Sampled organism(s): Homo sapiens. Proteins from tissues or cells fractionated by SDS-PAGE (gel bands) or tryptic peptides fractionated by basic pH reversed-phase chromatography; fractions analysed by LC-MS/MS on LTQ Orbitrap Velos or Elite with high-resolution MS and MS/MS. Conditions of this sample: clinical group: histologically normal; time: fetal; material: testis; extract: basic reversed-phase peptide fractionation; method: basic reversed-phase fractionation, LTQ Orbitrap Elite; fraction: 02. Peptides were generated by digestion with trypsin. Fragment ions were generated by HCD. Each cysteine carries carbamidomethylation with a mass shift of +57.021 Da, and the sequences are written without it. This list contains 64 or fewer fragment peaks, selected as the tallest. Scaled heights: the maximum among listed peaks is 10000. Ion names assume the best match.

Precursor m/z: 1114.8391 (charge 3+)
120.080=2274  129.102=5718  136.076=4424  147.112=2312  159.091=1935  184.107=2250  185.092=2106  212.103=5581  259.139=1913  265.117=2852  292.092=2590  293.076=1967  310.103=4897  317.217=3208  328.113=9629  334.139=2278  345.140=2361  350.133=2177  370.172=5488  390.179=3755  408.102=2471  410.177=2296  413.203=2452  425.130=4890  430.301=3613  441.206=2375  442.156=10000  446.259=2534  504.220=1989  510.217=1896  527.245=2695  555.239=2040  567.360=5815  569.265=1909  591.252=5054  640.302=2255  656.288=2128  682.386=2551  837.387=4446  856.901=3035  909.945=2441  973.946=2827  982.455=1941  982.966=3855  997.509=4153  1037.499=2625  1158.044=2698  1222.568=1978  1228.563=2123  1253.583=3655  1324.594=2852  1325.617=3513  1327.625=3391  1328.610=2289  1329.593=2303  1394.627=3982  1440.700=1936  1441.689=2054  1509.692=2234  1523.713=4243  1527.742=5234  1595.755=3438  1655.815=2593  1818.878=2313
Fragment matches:
y1 +K: 147.11
y3 +AV: 317.22
y4 +L: 430.30
y5 +H: 567.36
y6 +D: 682.39
y8 +WE: 997.51
y11 +TND: 1327.63
y12 +L: 1440.70
y13 +S: 1527.74
y14 +K: 1655.82
y15 +Y: 1818.88
y15²⁺: 909.95
y19²⁺: 1158.04
y20²⁺ +E: 1222.57
y23²⁺ +TNE: 1394.63
b2 +NP: 212.10
b4 +DD: 442.16
b5 +I: 555.24
b6 +T: 656.29
y1-H2O: 129.10
b3-NH3: 310.10
b4-NH3: 425.13
a2: 184.11
a5: 527.25
int. PDD: 328.11
int. GEF: 334.14
int. TNE: 345.14
int. EYG: 350.13
imm(F): 120.08
imm(Y): 136.08
imm(W): 159.09
Shortlist:
#1 NPDDITNEEYGEFYKSLTNDWEDHLAVK (near certain, 99%)
Molecular formula: C148H212N36O53; Theoretical neutral mass: 3341.5000 Da; Explained intensity: 55%